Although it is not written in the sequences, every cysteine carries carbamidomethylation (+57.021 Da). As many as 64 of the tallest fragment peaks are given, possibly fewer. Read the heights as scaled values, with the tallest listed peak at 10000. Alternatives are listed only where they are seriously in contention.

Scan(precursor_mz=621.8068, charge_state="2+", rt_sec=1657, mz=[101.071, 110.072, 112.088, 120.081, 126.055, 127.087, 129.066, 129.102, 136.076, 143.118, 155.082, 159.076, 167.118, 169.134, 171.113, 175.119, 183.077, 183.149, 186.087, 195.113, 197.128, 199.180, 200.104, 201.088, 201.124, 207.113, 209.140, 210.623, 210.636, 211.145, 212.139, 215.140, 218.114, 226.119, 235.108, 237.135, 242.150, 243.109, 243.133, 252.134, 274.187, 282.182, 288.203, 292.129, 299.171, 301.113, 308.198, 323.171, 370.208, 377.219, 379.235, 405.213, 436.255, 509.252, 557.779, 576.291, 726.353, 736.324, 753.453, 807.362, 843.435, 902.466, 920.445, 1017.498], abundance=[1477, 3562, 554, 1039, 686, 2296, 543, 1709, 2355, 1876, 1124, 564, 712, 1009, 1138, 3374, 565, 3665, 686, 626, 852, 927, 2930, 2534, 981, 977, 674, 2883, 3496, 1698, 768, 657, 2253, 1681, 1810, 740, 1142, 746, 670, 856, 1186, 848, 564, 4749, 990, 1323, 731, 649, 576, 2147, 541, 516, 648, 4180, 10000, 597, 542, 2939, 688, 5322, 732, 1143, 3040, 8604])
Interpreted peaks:
| m/z | ion |
|---|---|
| 101.07 | a2 |
| 112.09 | R-NH3 immonium |
| 129.07 | b2 |
| 175.12 | y1 |
| 226.12 | b3 |
| 252.13 | int(GPP) |
| 282.18 | int(PLA) |
| 288.20 | y2 |
| 308.20 | int(PPL) |
| 323.17 | b4 |
| 379.24 | int(PPLA) |
| 436.26 | b5 |
| 509.25 | y8++ |
| 557.78 | y9++ |
| 576.29 | y4 |
| 736.32 | y5 |
| 807.36 | y6 |
| 920.45 | y7 |
| 1017.50 | y8 |
Call: AGPPLACCQIR (near certain)
PTMs: only the fixed ones
Chemical formula: C51H87N17O15S2
Precursor mass error: -1.5 ppm
Bonds covered: 8 of 10
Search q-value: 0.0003
Precursor neutral mass: 1241.599 Da
Residues whose order the peaks leave open: A1-G2, C8-Q9

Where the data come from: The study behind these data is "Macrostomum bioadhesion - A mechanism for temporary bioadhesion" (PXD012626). Organism(s): Macrostomum lignano. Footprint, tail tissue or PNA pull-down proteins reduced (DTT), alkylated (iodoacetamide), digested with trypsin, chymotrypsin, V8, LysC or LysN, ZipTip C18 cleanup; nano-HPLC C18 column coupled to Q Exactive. The sample: strain: DV1. Proteins were digested with trypsin. Instrument: Q Exactive, HCD.